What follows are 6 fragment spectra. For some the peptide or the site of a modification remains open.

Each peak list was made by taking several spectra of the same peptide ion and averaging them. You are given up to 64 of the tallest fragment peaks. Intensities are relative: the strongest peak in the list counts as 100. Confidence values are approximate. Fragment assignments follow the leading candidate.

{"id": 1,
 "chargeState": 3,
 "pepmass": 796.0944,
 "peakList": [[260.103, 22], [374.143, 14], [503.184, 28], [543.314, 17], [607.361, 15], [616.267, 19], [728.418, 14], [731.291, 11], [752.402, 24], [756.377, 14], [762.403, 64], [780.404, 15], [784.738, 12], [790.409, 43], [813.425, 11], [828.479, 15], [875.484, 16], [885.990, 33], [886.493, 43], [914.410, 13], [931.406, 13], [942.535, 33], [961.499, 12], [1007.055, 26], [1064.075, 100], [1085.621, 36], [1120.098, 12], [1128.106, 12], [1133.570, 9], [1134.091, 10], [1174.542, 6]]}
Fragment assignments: 762.40 = y6, 875.48 = y7, 1085.62 = y9, 543.31 = y9²⁺, 607.36 = y10²⁺, 728.42 = y12²⁺, 828.48 = y14²⁺, 885.99 = y15²⁺, 942.54 = y16²⁺, 1007.06 = y17²⁺, 1064.08 = y18²⁺, 1128.11 = y19²⁺, 752.40 = y19³⁺, 260.10 = b2, 374.14 = b3, 503.18 = b4, 616.27 = b5, 731.29 = b6, 931.41 = b8, 756.38 = b13²⁺, 790.41 = precursor-NH3³⁺, 886.49 = y15²⁺ isotope
Sequence: MQNEIDSILEKPIIPVDLYR (confidence 99%)
Modified residues: none
Theoretical neutral mass: 2385.2614 Da
Order not fixed by the main ion series: S7-I8, L9-E10, P12-I13, P15-R20

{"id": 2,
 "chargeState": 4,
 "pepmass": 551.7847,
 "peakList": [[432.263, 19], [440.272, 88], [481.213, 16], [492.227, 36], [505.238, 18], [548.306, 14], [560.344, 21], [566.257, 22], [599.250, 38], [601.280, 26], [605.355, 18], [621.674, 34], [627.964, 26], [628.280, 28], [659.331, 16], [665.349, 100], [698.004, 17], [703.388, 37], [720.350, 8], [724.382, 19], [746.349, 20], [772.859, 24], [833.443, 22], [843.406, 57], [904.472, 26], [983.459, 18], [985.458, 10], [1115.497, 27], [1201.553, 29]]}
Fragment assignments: 983.46 = y8, 492.23 = y8²⁺, 1201.55 = y10, 601.28 = y10²⁺, 560.34 = b5, 833.44 = b8, 904.47 = b9, 548.31 = internal PIHVT
Sequence: LPIHVTGDAVAFDHQVPMEK (confidence 90%)
Modified residues: none
Theoretical neutral mass: 2203.1096 Da
Order not fixed by the main ion series: L1-V5, T6-D8, A11-F12, D13-K20

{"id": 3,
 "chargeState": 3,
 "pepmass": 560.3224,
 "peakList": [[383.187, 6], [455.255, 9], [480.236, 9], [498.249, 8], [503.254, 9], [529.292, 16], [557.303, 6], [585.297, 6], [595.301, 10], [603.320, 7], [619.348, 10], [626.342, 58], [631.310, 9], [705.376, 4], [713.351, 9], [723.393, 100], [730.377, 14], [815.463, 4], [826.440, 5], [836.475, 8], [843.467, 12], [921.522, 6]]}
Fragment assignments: 529.29 = y5, 626.34 = y6, 723.39 = y7, 836.48 = y8, 455.26 = b4, 730.38 = b6, 843.47 = b7, 705.38 = y7-H2O, 585.30 = b5-NH3, 713.35 = b6-NH3, 826.44 = b7-NH3, 815.46 = a7, 383.19 = internal PGLD, 480.24 = internal PPGLD, 503.25 = internal NFQL
Sequence: LVQNFQLLPPPGLDK (confidence 90%)
Modified residues: none
Theoretical neutral mass: 1677.9454 Da
Order not fixed by the main ion series: L1-N4, F5-Q6, P11-K15

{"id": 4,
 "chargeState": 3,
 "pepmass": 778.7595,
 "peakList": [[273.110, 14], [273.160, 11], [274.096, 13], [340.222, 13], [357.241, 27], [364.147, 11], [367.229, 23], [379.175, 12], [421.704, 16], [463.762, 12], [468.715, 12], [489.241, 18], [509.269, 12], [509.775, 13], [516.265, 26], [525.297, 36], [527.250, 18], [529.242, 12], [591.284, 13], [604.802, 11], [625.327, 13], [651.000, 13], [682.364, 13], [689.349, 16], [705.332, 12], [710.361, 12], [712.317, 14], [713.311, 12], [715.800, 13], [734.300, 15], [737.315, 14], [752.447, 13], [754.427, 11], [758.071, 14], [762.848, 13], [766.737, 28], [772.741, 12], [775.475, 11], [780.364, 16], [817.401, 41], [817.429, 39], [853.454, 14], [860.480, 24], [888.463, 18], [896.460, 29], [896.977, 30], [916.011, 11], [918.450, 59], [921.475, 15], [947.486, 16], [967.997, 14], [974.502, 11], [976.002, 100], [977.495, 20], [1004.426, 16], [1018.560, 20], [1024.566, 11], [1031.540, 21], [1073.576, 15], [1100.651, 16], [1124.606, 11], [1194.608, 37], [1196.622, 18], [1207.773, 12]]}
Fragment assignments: 689.35 = y5, 817.40 = y6, 918.45 = y7, 1031.54 = y8, 516.27 = y8²⁺, 1194.61 = y9, 817.43 = y13²⁺, 896.46 = y15²⁺, 1073.58 = y19-H2O²⁺, 367.23 = b4-H2O, 525.30 = b6-H2O, 1024.57 = b11-NH3, 772.74 = precursor-H2O³⁺, 896.98 = y15²⁺ isotope
Sequence: LGTLGTSANLLVYLTQVFHMR (confidence 90%)
Modified residues: none
Theoretical neutral mass: 2333.2566 Da
Order not fixed by the main ion series: L1-T6, S7-A8, N9-V12, V17-R21

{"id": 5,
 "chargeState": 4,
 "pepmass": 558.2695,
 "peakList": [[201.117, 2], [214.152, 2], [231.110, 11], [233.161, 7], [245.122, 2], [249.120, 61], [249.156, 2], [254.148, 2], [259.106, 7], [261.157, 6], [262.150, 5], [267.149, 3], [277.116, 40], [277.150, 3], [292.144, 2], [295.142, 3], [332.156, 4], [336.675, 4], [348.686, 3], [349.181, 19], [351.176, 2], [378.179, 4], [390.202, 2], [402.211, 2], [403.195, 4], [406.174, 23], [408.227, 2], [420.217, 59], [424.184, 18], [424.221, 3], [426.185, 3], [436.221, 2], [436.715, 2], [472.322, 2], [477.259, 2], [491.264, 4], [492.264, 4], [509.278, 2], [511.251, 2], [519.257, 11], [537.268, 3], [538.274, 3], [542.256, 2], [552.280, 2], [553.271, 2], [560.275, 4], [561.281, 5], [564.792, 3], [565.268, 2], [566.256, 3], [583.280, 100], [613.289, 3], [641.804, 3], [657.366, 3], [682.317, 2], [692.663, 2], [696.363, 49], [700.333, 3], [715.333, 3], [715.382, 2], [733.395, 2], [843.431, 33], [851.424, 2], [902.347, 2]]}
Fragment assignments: 657.37 = y5, 564.79 = y9²⁺, 553.27 = b5, 700.33 = b6, 682.32 = b6-H2O
Sequence: LTHNSFEDGTPSWTPYHLK (confidence 60%); alternatively other (confidence 40%)

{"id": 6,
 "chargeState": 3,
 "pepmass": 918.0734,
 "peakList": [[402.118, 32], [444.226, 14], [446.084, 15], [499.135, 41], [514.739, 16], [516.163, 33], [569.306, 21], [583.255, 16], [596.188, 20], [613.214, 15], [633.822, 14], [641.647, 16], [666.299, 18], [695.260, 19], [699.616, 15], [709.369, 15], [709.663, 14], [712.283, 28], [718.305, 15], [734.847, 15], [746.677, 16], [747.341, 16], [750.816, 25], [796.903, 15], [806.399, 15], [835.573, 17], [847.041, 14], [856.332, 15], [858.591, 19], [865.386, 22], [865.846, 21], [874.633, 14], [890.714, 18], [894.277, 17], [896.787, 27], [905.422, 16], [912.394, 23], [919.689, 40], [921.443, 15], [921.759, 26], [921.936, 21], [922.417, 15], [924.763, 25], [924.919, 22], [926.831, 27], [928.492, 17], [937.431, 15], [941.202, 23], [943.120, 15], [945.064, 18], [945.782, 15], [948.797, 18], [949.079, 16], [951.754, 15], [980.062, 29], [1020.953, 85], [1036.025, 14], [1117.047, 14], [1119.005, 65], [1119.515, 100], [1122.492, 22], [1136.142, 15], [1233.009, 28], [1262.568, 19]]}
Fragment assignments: 514.74 = y8²⁺, 1020.95 = y17²⁺, 1119.01 = y19²⁺, 402.12 = b4, 516.16 = b5, 613.21 = b6, 712.28 = b7, 499.14 = b5-NH3, 596.19 = b6-NH3, 695.26 = b7-NH3, 912.39 = precursor-NH3³⁺, 1119.52 = y19²⁺ isotope
Sequence: NDDGNPVPADTVMFHNQYWTSSTR (confidence 60%); alternatively other (confidence 40%)

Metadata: The sample was taken from Zea mays. The fragments were produced by CID.